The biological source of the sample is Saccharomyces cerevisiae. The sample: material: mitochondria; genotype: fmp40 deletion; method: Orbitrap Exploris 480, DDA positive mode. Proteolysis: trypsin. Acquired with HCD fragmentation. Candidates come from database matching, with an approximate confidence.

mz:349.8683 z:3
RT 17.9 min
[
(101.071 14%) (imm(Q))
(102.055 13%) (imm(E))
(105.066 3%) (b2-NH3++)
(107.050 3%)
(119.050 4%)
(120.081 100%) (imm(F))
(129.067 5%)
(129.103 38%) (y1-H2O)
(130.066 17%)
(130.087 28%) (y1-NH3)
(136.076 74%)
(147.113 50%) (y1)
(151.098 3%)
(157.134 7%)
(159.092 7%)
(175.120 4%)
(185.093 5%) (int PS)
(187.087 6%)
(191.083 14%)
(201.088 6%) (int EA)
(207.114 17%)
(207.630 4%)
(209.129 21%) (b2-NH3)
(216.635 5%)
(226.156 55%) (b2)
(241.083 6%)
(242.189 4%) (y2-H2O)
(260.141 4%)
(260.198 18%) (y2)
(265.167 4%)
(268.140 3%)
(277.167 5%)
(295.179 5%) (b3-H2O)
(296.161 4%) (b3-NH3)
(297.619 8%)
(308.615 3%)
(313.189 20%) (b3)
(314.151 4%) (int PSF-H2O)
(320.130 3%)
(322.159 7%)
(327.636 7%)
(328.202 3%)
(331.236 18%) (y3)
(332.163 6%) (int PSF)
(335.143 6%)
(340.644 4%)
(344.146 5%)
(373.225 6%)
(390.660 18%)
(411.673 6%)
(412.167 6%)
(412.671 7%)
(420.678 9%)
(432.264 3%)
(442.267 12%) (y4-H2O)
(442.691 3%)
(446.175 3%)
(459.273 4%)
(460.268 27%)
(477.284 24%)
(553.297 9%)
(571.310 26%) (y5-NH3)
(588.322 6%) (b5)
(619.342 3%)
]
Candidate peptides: {"KPSFQEALK": "99%"}
PTMs: none
Formula: C48H78N12O14
Protein: Small ribosomal subunit protein uS4m (NAM9, P27929)
Protein positions: 165-173
Measured neutral mass: 1046.583 Da
Stretches of unproven order: K1-P2, F4-Q5